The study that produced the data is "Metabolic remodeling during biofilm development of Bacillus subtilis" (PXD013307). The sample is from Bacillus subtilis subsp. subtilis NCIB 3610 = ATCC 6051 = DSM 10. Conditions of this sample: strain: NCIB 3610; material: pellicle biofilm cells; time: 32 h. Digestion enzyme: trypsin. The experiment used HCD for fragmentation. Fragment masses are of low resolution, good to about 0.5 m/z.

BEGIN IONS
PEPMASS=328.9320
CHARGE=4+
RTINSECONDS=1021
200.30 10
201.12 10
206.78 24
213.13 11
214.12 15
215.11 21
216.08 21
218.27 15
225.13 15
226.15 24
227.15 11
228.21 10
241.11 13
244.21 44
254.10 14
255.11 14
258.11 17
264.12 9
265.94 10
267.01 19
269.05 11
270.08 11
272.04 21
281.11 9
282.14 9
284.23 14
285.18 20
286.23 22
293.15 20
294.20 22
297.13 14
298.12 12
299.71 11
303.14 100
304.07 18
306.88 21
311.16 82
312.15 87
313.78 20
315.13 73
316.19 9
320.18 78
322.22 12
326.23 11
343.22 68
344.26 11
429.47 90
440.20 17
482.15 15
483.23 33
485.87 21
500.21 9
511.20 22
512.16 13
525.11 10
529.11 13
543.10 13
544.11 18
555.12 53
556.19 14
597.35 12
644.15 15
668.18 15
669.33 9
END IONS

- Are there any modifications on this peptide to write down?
  None to report.

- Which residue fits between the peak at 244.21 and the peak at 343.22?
  The residue matching the gap of 99.01 is valine (V), residue mass 99.07.

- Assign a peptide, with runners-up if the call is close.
  RSVIGRPEDQR
Probability: 90%

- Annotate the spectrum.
  303.14 -> y2+, 429.47 -> y7++, 485.87 -> y8++, 244.21 -> b2+, 343.22 -> b3+, 315.13 -> a3+

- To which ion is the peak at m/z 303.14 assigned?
  mz=303.14; ion=y2+; description=the last 2 residues (QR), charge 1+

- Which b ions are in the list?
  b2 and b3.

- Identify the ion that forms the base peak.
  m/z 303.14 represents y2+, namely the last 2 residues (QR), charge 1+.

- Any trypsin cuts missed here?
  Yes, 1: after R1.